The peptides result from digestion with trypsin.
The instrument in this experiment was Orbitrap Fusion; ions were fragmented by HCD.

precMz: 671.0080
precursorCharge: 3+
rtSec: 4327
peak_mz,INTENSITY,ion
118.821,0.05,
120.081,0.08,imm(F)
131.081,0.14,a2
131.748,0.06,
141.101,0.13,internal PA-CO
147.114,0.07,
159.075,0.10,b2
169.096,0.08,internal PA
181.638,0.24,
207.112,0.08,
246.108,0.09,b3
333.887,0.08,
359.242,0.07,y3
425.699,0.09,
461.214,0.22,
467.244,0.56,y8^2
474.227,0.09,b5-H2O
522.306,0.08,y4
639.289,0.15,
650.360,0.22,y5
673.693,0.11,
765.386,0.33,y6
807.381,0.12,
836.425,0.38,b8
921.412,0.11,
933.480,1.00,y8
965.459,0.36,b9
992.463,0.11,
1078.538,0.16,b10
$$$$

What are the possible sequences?
SASFVSKEEIPADQYALR - very strong, 99%

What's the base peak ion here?
m/z 933.480 = y8; the last 8 residues (PADQYALR), charge 1+.

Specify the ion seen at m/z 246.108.
The signal at m/z 246.108 corresponds to b3, namely the first 3 residues (SAS), charge 1+.

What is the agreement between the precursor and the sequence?
theoretical_mz=671.0092; error=-1.8 ppm.

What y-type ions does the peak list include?
y3, y4, y5, y6 and y8.